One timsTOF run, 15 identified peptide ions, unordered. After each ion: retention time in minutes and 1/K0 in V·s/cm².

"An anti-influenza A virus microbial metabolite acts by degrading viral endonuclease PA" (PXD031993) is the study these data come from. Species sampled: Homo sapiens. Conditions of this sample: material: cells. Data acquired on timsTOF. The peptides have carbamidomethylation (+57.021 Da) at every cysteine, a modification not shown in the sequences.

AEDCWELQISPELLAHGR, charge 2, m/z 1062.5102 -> 1/K0 1.269, RT 68.2 min
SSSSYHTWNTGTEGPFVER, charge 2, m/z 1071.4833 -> 1/K0 1.189, RT 37.2 min
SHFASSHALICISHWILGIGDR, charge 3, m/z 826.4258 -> 1/K0 1.051, RT 75.6 min
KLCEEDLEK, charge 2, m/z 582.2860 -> 1/K0 0.920, RT 11.1 min
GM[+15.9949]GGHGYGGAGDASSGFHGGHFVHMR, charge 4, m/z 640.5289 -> 1/K0 0.931, RT 18.3 min
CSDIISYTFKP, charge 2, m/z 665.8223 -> 1/K0 0.972, RT 54.6 min
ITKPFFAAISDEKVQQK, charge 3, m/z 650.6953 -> 1/K0 0.967, RT 38.9 min
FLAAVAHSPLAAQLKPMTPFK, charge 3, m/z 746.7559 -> 1/K0 1.024, RT 62.6 min
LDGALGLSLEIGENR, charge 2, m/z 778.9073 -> 1/K0 1.056, RT 66.5 min
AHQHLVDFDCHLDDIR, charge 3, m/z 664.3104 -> 1/K0 0.920, RT 35.9 min
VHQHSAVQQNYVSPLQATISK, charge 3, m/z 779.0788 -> 1/K0 0.938, RT 32.6 min
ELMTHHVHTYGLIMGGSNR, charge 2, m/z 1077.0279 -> 1/K0 1.225, RT 30.4 min
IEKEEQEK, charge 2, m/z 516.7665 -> 1/K0 0.855, RT 1.7 min
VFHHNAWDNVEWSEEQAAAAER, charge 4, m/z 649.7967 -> 1/K0 0.890, RT 42.6 min
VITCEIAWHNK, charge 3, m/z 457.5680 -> 1/K0 0.777, RT 29.8 min